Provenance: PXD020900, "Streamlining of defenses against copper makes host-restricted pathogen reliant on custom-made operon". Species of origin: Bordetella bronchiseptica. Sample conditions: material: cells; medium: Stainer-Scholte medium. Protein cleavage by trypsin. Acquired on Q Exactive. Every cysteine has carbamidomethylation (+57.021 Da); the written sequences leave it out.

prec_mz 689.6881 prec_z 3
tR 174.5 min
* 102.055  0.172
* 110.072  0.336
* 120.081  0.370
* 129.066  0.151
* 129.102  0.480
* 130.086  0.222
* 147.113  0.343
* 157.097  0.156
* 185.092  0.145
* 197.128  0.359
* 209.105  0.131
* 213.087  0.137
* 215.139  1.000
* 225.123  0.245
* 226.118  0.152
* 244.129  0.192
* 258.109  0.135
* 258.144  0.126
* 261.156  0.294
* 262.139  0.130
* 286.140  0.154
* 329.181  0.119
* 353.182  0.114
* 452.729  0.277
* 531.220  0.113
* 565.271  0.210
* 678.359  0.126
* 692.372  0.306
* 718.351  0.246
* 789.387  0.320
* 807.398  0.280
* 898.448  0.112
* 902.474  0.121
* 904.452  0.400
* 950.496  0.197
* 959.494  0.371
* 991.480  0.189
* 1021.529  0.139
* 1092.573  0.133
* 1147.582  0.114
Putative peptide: ELGAEVHAIGVSPDGFNINK
Est. probability: 0.90
Alternatives: none close
PTMs: none | Chemical formula: C91H143N25O30 | Calculated monoisotopic mass: 2066.0433 Da | Protein: Phosphoglucosamine mutase (glmM, Q7WMD0) | Position in protein: 206-225 | Protein's organism: Bordetella bronchiseptica | Measured neutral mass: 2066.042 Da | Order taken from the database: E1-A8, G10-V11, P13-D14, G15-I18
Ion assignments:
a1 102.055
H immonium 110.072
F immonium 120.081
int. GA 129.066
y1-18 129.102
y1-17 130.086
y1 147.113
int. GV 157.097
int. SP 185.092
int. HA 209.105
int. PD 213.087
a2 215.139
b2-18 225.123
y2-17 244.129
int. GAE 258.109
y2 261.156
b4-18 353.182
y8(2+) 452.729
int. PDGFN 531.220
y6 692.372
b7-18 718.351
b8-18 789.387
b8 807.398
b9-18 902.474
y8 904.452
b10-18 959.494
y9 991.480
y11 1147.582
Probable co-eluting peptide: DGIAAGLDNQYLK/2 at m/z 689.35, with b3 286.140, y8 950.496, y9 1021.529, y10 1092.573